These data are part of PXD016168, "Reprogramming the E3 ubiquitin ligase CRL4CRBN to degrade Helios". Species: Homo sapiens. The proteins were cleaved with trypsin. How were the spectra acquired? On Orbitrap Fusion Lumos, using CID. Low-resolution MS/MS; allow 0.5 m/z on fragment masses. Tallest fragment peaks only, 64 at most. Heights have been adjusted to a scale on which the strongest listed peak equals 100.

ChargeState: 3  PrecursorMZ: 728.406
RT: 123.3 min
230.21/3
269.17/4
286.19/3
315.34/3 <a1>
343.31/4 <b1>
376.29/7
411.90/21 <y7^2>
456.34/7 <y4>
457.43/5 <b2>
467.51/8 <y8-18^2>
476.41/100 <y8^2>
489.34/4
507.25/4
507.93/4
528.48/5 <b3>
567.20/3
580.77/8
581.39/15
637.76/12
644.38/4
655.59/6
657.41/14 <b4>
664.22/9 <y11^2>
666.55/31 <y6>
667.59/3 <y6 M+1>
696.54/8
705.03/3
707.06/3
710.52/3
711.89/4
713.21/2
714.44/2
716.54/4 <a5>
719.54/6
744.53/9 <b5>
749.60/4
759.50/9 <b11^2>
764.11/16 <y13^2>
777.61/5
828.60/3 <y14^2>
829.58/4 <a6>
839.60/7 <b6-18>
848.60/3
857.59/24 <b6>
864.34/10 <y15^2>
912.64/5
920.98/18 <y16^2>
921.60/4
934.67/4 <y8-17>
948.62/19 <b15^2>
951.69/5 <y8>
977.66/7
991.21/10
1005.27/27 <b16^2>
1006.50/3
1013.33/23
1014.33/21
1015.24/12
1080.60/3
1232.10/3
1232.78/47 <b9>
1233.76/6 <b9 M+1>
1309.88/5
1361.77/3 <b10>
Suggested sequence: (tmt)-INAESLPYDERPLPAIR
Posterior probability: 99%
Chemical formula: C95[13C]4H160N25[15N]O29
Backbone bonds with an ion: 12 of 16
Organism: Homo sapiens